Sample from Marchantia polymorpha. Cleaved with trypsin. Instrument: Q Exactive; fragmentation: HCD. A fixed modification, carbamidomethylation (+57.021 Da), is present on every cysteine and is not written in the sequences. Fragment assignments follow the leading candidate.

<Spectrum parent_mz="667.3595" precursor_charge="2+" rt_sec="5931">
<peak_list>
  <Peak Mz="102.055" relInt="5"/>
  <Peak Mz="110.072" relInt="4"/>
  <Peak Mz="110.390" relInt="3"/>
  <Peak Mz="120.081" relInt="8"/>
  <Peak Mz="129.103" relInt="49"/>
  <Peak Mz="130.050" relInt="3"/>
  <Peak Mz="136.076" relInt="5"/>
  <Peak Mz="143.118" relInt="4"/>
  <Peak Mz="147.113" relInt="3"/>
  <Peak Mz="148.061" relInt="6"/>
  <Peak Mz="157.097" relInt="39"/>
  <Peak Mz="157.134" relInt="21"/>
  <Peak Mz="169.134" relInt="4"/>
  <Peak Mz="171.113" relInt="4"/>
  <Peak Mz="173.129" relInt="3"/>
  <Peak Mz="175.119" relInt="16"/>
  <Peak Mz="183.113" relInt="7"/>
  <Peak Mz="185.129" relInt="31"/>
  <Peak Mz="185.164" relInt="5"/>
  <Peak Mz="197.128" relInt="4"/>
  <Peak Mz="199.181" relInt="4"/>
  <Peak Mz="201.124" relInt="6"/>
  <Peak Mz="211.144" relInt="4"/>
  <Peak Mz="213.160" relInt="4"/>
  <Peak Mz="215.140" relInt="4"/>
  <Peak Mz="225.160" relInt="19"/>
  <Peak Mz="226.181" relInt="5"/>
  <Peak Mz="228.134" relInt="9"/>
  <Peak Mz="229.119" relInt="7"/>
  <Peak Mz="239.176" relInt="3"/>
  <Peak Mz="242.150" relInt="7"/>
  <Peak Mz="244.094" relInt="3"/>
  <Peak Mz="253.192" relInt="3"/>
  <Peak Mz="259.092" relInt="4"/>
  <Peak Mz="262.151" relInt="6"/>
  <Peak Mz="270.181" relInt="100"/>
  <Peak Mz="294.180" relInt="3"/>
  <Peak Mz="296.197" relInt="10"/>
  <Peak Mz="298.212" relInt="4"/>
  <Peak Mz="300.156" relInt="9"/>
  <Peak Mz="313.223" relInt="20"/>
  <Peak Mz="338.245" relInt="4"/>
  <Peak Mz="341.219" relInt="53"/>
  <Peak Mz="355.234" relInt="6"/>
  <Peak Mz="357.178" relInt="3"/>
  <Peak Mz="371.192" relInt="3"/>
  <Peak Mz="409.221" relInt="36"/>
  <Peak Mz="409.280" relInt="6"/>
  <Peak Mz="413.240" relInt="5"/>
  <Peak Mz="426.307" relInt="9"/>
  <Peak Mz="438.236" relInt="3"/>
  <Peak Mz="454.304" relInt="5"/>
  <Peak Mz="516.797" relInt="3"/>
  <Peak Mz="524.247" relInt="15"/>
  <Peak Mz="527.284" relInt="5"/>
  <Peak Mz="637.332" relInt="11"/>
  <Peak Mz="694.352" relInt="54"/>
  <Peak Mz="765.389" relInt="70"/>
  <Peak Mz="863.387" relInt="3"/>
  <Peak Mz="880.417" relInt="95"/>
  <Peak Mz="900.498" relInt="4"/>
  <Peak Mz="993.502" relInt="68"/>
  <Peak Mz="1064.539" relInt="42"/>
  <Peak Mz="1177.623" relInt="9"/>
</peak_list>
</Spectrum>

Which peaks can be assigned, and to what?
- b3, 270.181
- y8, 880.417
- y7, 765.389
- y9, 993.502
- y6, 694.352
- b4, 341.219
- a2, 129.103
- y10, 1064.539
- b2, 157.097
- y3, 409.221
- internal LA, 185.129
- internal LA-CO, 157.134
- a4, 313.223
- y1, 175.119
- y4, 524.247
- y5, 637.332
- a5, 426.307
- y11, 1177.623
- internal ALD, 300.156
- imm(F), 120.081
- internal AGL, 242.150
- internal LD, 229.119
- y2, 262.151
- internal LD-CO, 201.124
- b5, 454.304
- internal LALD, 413.240
- internal VL-CO, 185.164
- internal GL, 171.113
- internal VL, 213.160
- internal LAL, 298.212
- internal GL-CO, 143.118
- internal LDAG, 357.178
- y8-NH3, 863.387
- internal DAG, 244.094
- internal ALDA, 371.192

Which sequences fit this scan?
GVLALDAGLDFSR 99%

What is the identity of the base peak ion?
The peak at m/z 270.181 is the ion b3, which here means the first 3 residues (GVL), charge 1+.

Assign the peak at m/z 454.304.
The peak at m/z 454.304 comes from b5, that is, the first 5 residues (GVLAL), charge 1+.

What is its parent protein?
BAT2 N-terminal domain-containing protein (AXG93_4291s1000, A0A176VQG3), residues 683 to 695 (not unique: other genes encoding it, 1).

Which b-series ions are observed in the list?
b2, b3, b4 and b5.